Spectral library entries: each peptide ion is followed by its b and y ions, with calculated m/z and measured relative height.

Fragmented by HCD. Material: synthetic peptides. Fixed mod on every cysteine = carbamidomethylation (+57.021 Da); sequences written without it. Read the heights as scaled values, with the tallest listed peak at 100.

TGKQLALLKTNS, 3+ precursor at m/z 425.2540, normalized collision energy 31
106.0499:17 "y1"
159.0764:26 "b2"
220.0928:4 "y2"
264.6606:10 "b5^2+"
287.1714:17 "b3"
300.1792:17 "b6^2+"
321.1405:16 "y3"
415.2299:48 "b4"
449.2354:81 "y4"
528.3140:58 "b5"
562.3195:100 "y5"
586.8535:6 "y11^2+"
599.3511:74 "b6"
675.4036:58 "y6"
712.4352:16 "b7"
746.4407:10 "y7"
825.5193:7 "b8"

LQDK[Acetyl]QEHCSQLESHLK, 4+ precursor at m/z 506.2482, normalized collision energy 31
147.1128:29 "y1"
242.1499:51 "b2"
242.6475:12 "y4^2+"
260.1969:25 "y2"
357.1768:5 "b3"
363.7109:11 "y6^2+"
397.2558:18 "y3"
484.2878:87 "y4"
541.2402:4 "b8^2+"
551.2715:5 "y9^2+"
555.9386:10 "y13^3+"
584.7562:22 "b9^2+"
594.2809:23 "y14^3+"
613.3304:100 "y5"
619.8010:21 "y10^2+"
625.9600:9 "b15^3+"
636.9672:9 "y15^3+"
648.7855:14 "b10^2+"
684.3223:14 "y11^2+"
726.4145:61 "y6"
748.3516:27 "y12^2+"
833.4043:13 "y13^2+"
854.4730:10 "y7"
941.5051:13 "y8"
1101.5358:11 "y9"

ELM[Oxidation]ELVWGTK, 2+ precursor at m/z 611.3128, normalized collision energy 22
147.1128:8 "y1"
243.1339:11 "b2"
248.1605:6 "y2"
305.1819:52 "y3"
390.1693:8 "b3"
490.2495:57 "y8^2+"
491.2613:100 "y4"
519.2119:3 "b4"
546.7916:8 "y9^2+"
590.3297:65 "y5"
632.2960:5 "b5"
703.4138:28 "y6"
731.3644:5 "b6"
832.4564:39 "y7"
917.4437:2 "b7"
979.4918:22 "y8"